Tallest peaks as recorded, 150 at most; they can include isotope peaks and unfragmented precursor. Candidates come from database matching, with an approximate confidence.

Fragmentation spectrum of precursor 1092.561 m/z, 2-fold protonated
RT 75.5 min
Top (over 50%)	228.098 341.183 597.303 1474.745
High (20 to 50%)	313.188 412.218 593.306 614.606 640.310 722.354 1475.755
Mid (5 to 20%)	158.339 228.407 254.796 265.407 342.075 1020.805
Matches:
1. (+42.01)-ANIAQGIPWDQLIEFANNK: strong, 90%
PTMs: acetylation on the N-terminus
Elemental formula: C99H150N26O30
Bond coverage: 7 of 18
Measured neutral mass: 2183.107 Da
Order not fixed by the main ion series: A1-N2, Q5-G6, P8-I13, F15-K19
Identified fragments: 228.098 = b2, 313.188 = a3, 341.183 = b3, 412.218 = b4, 593.306 = y5, 597.303 = b6, 640.310 = int(PWDQL), 722.354 = y6, 1474.745 = y12, 1475.755 = y12 isotope

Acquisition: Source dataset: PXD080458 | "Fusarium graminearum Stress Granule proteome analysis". Species sampled: Fusarium graminearum. The sample: extract: stress granule-enriched fraction. Enzymatic digestion was performed using trypsin. The instrument used was Q Exactive.